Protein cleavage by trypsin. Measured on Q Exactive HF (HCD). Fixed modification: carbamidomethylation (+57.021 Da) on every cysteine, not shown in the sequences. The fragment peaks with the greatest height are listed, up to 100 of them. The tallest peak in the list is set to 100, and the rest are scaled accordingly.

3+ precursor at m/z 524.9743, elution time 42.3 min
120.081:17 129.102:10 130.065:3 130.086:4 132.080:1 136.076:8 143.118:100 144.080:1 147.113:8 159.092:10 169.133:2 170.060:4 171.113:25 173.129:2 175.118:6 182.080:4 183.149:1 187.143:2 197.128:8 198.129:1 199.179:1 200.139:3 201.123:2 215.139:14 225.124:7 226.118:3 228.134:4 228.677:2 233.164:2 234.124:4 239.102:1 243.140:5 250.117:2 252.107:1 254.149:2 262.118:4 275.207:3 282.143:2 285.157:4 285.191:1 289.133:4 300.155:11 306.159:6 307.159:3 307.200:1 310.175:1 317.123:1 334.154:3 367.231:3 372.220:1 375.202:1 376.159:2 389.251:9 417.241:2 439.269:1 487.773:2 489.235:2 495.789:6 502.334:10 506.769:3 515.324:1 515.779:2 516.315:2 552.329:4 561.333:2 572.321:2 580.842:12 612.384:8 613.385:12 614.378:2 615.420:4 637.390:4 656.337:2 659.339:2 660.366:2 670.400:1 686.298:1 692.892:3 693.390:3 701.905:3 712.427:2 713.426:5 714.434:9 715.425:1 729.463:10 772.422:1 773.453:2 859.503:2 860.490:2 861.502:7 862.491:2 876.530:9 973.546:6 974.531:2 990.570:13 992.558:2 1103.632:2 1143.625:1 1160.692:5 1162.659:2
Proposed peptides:
- GIELGLNFNIINKK [99%]
Mass error: -1.6 ppm
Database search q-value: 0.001
Annotated peaks:
imm. F	120.081
y1-H2O	129.102
y1-NH3	130.086
a2	143.118
y1	147.113
b2	171.113
internal-LN-CO	200.139
internal-LN	228.134
internal-NF-CO	234.124
internal-NF	262.118
y2	275.207
b3-H2O	282.143
internal-GLN	285.157
b3	300.155
y3-NH3	372.220
internal-LNF	375.202
internal-NFN	376.159
y3	389.251
y8++	495.789
y4	502.334
y9++	552.329
y10++	580.842
y5	615.420
y11++	637.390
y12-NH3++	693.390
y12++	701.905
y6	729.463
y7-NH3	859.503
y7	876.530
y8-NH3	973.546
y8	990.570